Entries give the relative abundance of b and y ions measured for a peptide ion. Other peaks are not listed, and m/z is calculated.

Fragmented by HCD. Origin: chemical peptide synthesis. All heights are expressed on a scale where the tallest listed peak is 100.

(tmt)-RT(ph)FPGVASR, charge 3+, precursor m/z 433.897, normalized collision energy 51
175.119 93.0 y(1)
193.639 100.0 b(1)²⁺
262.151 17.0 y(2)
284.146 7.0 b(2)²⁺
293.669 2.0 y(6)²⁺
333.188 26.0 y(3)
432.257 14.0 y(4)
489.278 40.0 y(5)
586.331 20.0 y(6)
733.399 2.0 y(7)

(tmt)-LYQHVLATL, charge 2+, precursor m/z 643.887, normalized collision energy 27
233.150 10.0 y(2)
304.187 2.0 y(3)
343.254 2.0 b(1)
386.221 64.0 b(4)²⁺
417.271 4.0 y(4)
435.755 90.0 b(5)²⁺
492.297 85.0 b(6)²⁺
506.318 1.0 b(2)
516.339 2.0 y(5)
527.816 100.0 b(7)²⁺
578.340 38.0 b(8)²⁺
634.376 12.0 b(3)
653.398 1.0 y(6)
771.435 14.0 b(4)
870.503 14.0 b(5)
983.588 3.0 b(6)
1054.625 2.0 b(7)

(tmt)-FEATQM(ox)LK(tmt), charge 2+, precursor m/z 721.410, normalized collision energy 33
376.276 100.0 y(1)
377.239 77.0 b(1)
489.360 43.0 y(2)
506.281 93.0 b(2)
577.318 46.0 b(3)
636.395 11.0 y(3)
678.366 29.0 b(4)
764.454 7.0 y(4)
806.425 24.0 b(5)
865.501 8.0 y(5)
936.539 10.0 y(6)
953.460 8.0 b(6)
1065.581 10.0 y(7)
1066.544 8.0 b(7)

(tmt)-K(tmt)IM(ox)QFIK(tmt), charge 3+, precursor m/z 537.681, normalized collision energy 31
245.184 2.0 y(2)²⁺
294.218 65.0 b(1)²⁺
350.760 90.0 b(2)²⁺
376.276 100.0 y(1)
424.277 75.0 b(3)²⁺
489.360 92.0 y(2)
561.841 74.0 b(5)²⁺
587.428 24.0 b(1)
618.383 41.0 b(6)²⁺
636.428 74.0 y(3)
700.512 11.0 b(2)
764.487 50.0 y(4)
911.522 15.0 y(5)
1024.606 9.0 y(6)
1122.675 3.0 b(5)
1235.759 7.0 b(6)

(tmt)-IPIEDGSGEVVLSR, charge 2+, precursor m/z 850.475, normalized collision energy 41
175.119 53.0 y(1)
262.151 15.0 y(2)
343.254 100.0 b(1)
375.235 14.0 y(3)
440.307 7.0 b(2)
474.303 13.0 y(4)
553.391 10.0 b(3)
573.372 27.0 y(5)
682.434 6.0 b(4)
702.414 3.0 y(6)
759.436 7.0 y(7)
797.461 6.0 b(5)
846.468 4.0 y(8)
854.482 2.0 b(6)
903.489 82.0 y(9)
941.514 3.0 b(7)
998.536 4.0 b(8)
1018.516 15.0 y(10)
1127.578 11.0 b(9)
1147.559 13.0 y(11)
1226.647 3.0 b(10)
1260.643 6.0 y(12)
1357.696 44.0 y(13)
1525.831 1.0 b(13)

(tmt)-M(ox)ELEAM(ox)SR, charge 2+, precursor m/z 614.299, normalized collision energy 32
175.119 70.0 y(1)
262.151 35.0 y(2)
377.206 35.0 b(1)
480.223 89.0 y(4)
506.248 34.0 b(2)
609.266 11.0 y(5)
619.332 24.0 b(3)
722.350 44.0 y(6)
748.375 100.0 b(4)
819.412 69.0 b(5)
851.393 43.0 y(7)
966.447 32.0 b(6)
1053.479 10.0 b(7)

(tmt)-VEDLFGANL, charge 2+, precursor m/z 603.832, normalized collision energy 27
132.102 7.0 y(1)
246.145 66.0 y(2)
317.182 7.0 y(3)
329.239 4.0 b(1)
374.203 9.0 y(4)
573.308 19.0 b(3)
686.392 94.0 b(4)
833.461 88.0 b(5)
890.482 88.0 b(6)
961.519 100.0 b(7)
1075.562 17.0 b(8)

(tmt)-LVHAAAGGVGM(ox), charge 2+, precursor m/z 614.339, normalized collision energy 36
166.053 28.0 y(1)
223.075 59.0 y(2)
322.143 6.0 y(3)
343.254 13.0 b(1)
361.232 68.0 b(5)²⁺
379.165 3.0 y(4)
396.750 29.0 b(6)²⁺
425.261 41.0 b(7)²⁺
436.186 5.0 y(5)
442.323 28.0 b(2)
453.772 100.0 b(8)²⁺
503.306 8.0 b(9)²⁺
507.223 2.0 y(6)
531.817 8.0 b(10)²⁺
579.382 29.0 b(3)
650.419 22.0 b(4)
721.456 21.0 b(5)
792.493 11.0 b(6)
849.514 8.0 b(7)
906.536 18.0 b(8)
1005.604 5.0 b(9)
1062.626 3.0 b(10)

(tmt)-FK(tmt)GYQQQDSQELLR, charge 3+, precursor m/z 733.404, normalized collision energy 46
175.119 100.0 y(1)
288.203 13.0 y(2)
367.752 8.0 b(2)²⁺
377.239 28.0 b(1)
396.263 20.0 b(3)²⁺
401.287 28.0 y(3)
477.794 28.0 b(4)²⁺
530.330 7.0 y(4)
541.824 28.0 b(5)²⁺
605.853 16.0 b(6)²⁺
658.388 5.0 y(5)
669.882 6.0 b(7)²⁺
727.396 26.0 b(8)²⁺
734.497 5.0 b(2)
745.420 60.0 y(6)
770.912 6.0 b(9)²⁺
791.518 8.0 b(3)
860.447 11.0 y(7)
954.581 5.0 b(4)
988.506 4.0 y(8)
1082.640 5.0 b(5)
1116.564 3.0 y(9)